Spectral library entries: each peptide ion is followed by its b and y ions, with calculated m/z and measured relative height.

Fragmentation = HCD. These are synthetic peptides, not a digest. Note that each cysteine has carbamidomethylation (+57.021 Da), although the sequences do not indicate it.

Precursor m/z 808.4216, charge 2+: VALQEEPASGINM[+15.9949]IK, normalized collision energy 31
147.113	6	y1
171.113	17	b2
260.197	3	y2
284.197	10	b3
407.232	3	y3
412.255	6	b4
473.755	7	y9++
521.275	9	y4
541.298	3	b5
670.341	3	b6
691.381	11	y6
723.369	3	y13++
778.413	10	y7
849.450	6	y8
946.503	100	y9
1075.545	26	y10
1204.588	22	y11
1332.646	3	y12
1445.730	2	y13

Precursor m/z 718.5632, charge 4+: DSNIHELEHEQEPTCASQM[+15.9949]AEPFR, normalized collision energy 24
175.119	8	y1
210.124	9	y3++
317.109	4	b3
322.187	4	y2
383.681	16	y6++
419.240	91	y3
447.711	19	y7++
491.227	13	y8++
526.745	5	y9++
538.244	2	b9++
548.283	38	y4
553.913	8	b14+++
567.252	3	b5
602.765	6	b10++
607.257	2	b15+++
619.320	100	y5
630.936	4	b16+++
645.277	3	y16+++
659.946	18	b17+++
666.794	8	b11++
696.295	3	b6
702.633	4	b18+++
705.811	8	y12++
731.316	58	b12++
751.644	53	b19+++
766.355	75	y6
770.332	2	y13++
775.323	5	b20+++
779.842	6	b13++
809.379	2	b7
830.366	35	b14++
894.414	25	y7
910.381	40	b15++
938.421	5	b8
945.900	46	b16++
967.412	3	y16++
981.446	28	y8
989.416	21	b17++
1052.483	5	y9
1053.445	23	b18++
1075.480	2	b9
1126.963	4	b19++
1162.481	2	b20++
1204.523	3	b10
1332.582	2	b11
1461.624	11	b12

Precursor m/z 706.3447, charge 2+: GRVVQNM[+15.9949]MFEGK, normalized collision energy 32
147.113	28	y1
204.134	100	y2
214.130	9	b2
313.198	3	b3
327.688	7	b6++
333.177	31	y3
401.205	43	b7++
412.267	13	b4
466.726	2	b8++
480.245	28	y4
540.325	17	b5
611.286	10	y5
654.368	25	b6
758.321	3	y6
801.404	24	b7
872.364	6	y7
932.444	30	b8
1000.423	4	y8
1079.512	19	b9
1099.491	3	y9
1198.559	3	y10
1208.555	31	b10
1265.577	10	b11

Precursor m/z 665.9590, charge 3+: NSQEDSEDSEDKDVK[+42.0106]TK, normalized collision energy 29
147.113	10	y1
202.082	27	b2
248.160	14	y2
330.141	14	b3
418.266	16	y3
517.334	13	y4
546.283	23	y9++
603.796	18	y10++
632.361	10	y5
668.317	15	y11++
711.833	45	y12++
769.347	63	y13++
833.868	100	y14++
875.483	3	y7
897.897	32	y15++
941.413	11	y16++
1091.558	3	y9
1206.585	6	y10

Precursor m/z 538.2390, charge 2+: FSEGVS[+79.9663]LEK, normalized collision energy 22
147.113	20	y1
235.108	100	b2
276.155	6	y2
364.150	13	b3
389.239	5	y3
421.189	15	y7++
464.705	9	y8++
520.240	15	b5
556.238	29	y4
655.306	8	y5
712.328	71	y6
841.370	66	y7
928.402	70	y8

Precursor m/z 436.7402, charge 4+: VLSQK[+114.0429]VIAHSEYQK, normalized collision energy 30
147.113	49	y1
213.160	77	b2
275.171	17	y2
300.192	8	b3
396.188	71	y6++
428.250	8	b4
431.706	59	y7++
436.242	8	b11+++
438.235	31	y3
482.256	9	y11+++
488.248	92	y8++
511.267	58	y12+++
537.783	88	y9++
548.962	18	y13+++
567.277	16	y4
654.309	100	y5
658.852	98	y10++
670.388	14	b5
722.881	12	y11++
766.397	39	y12++
769.457	7	b6
791.368	59	y6
862.405	80	y7
975.489	39	y8
1074.558	15	y9

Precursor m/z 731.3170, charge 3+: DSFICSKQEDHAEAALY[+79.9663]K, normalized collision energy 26
147.113	9	y1
203.066	8	b2
350.135	26	b3
390.142	8	y2
463.219	14	b4
491.723	24	y8++
549.237	17	y9++
574.264	15	y4
645.301	17	y5
674.285	36	b11++
709.804	21	b12++
710.281	18	b6
741.835	9	y12++
774.325	30	b13++
785.351	34	y13++
845.380	38	y7
865.366	100	y14++
901.904	14	b16++
921.908	47	y15++
995.442	14	y16++
1095.478	9	b9
1210.505	8	b10

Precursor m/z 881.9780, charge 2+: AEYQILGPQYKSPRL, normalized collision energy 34
201.087	21	b2
364.150	14	b3
385.256	11	y3
472.288	14	y4
492.209	23	b4
494.782	5	y8++
523.293	9	y9++
579.835	8	y10++
600.383	7	y5
605.293	10	b5
636.377	5	y11++
700.406	2	y12++
718.377	2	b6
763.446	8	y6
775.398	1	b7
781.938	4	y13++
891.505	3	y7
988.557	34	y8
1045.579	100	y9
1158.663	71	y10
1271.747	24	y11
1399.806	8	y12
1562.869	3	y13

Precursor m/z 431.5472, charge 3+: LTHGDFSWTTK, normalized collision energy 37
147.113	78	y1
175.108	18	y3++
215.139	4	b2
248.160	94	y2
262.627	9	b5++
349.208	100	y3
352.198	17	b3
409.219	7	b4
524.246	39	b5
535.287	30	y4
539.751	5	y9++
622.320	17	y5
671.315	10	b6
758.347	3	b7
769.388	3	y6
941.436	5	y8

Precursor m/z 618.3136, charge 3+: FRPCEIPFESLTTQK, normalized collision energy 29
147.113	6	y1
275.171	4	y2
281.134	1	b4++
304.177	10	b2
345.655	18	b5++
376.219	8	y3
402.197	16	b6++
450.723	12	b7++
477.267	18	y4
524.258	2	b8++
525.777	69	y9++
561.260	8	b4
582.319	1	y10++
588.779	3	b9++
590.351	8	y5
632.295	2	b10++
677.383	30	y6
690.303	100	b5
739.361	1	b12++
775.382	22	y13++
803.387	77	b6
806.425	33	y7
953.494	21	y8
1047.508	4	b8
1050.547	55	y9
1176.551	2	b9

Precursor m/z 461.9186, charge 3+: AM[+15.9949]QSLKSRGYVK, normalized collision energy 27
147.113	11	y1
219.080	16	b2
347.138	2	b3
419.251	4	y7++
475.793	7	y8++
519.309	36	y9++
569.787	7	b10++
583.338	100	y10++
619.322	13	b11++
656.856	16	y11++
709.399	2	y6

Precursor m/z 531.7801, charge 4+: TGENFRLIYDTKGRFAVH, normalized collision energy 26
156.077	26	y1
159.076	19	b2
288.119	6	b3
305.843	4	y8+++
353.169	4	b6++
398.540	4	y10+++
409.711	6	b7++
458.262	28	y8++
466.253	4	b8++
515.775	9	y9++
525.963	6	y13+++
574.986	9	y14+++
597.307	31	y10++
605.299	2	b10++
613.000	35	y15+++
653.849	4	y11++
656.015	61	y16+++
657.015	13	b17+++
675.022	100	y17+++
686.373	2	y6
818.416	4	b7
935.484	2	b16++

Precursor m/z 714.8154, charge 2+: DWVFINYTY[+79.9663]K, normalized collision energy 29
147.113	3	y1
302.114	93	b2
390.142	11	y2
401.182	31	b3
491.190	15	y3
548.250	9	b4
654.253	15	y4
768.296	43	y5
881.380	37	y6
1028.449	100	y7
1127.517	44	y8